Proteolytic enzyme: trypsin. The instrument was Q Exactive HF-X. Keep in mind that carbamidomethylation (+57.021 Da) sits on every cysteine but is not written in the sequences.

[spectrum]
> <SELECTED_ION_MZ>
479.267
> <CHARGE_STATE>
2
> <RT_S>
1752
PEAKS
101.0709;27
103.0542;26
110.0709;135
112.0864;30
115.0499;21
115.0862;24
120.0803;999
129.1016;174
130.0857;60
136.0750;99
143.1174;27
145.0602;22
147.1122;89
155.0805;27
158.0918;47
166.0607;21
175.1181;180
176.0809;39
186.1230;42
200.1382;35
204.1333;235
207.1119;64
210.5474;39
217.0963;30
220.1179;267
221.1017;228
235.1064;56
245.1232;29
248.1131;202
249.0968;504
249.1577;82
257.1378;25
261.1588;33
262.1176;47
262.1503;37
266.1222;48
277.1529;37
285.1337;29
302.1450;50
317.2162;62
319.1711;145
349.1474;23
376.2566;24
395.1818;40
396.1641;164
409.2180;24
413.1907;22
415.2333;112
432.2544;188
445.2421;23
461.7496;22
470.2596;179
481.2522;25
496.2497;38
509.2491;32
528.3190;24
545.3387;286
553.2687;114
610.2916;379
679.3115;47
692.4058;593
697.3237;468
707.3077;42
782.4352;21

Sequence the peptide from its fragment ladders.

The precursor has m/z 479.267 and charge 2+, which gives a neutral mass of 956.519 Da.

With water plus a proton (19.018) as the starting point, the y ladder from the C-terminus reads:
y1 175.1181: +156.1003 = R
y2 262.1503: +87.0322 = S
y3 319.1711: +57.0208 = G
y4 432.2544: +113.0833 = L/I
y5 545.3387: +113.0843 = L/I
y6 692.4058: +147.0671 = F
The whole peptide (MH+) lies 265.12 above the last y ion, matching maybe H + Q; order not shown

We read the b series from the N-terminus, starting from a proton (1.007):
b2 266.1222: +265.1149 = maybe H + Q; order not shown
b3 413.1907: +147.0685 = F

Combined: <gap 265.1149>FLLGSR. These steps give only the mass of each gap. Each L may be isoleucine.

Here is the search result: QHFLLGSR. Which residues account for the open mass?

QH weighs 265.117, for the gap of 265.1149.
The peptide's calculated mass is 956.519 Da.

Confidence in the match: near certain
Marked peaks: 101.0709 is a1+, 110.0709 is imm H, 112.0864 is imm R-NH3, 120.0803 is imm F, 145.0602 is int(GS), 158.0918 is y1-NH3+, 175.1181 is y1+, 245.1232 is y2-NH3+, 248.1131 is b2-H2O+, 249.0968 is b2-NH3+, 257.1378 is int(HF-CO), 261.1588 is int(FL), 262.1503 is y2+, 266.1222 is b2+, 285.1337 is int(HF), 302.1450 is y3-NH3+, 319.1711 is y3+, 395.1818 is b3-H2O+, 396.1641 is b3-NH3+, 413.1907 is b3+, 415.2333 is y7++, 432.2544 is y4+, 470.2596 is parent-H2O++, 509.2491 is b4-NH3+, 545.3387 is y5+, 692.4058 is y6+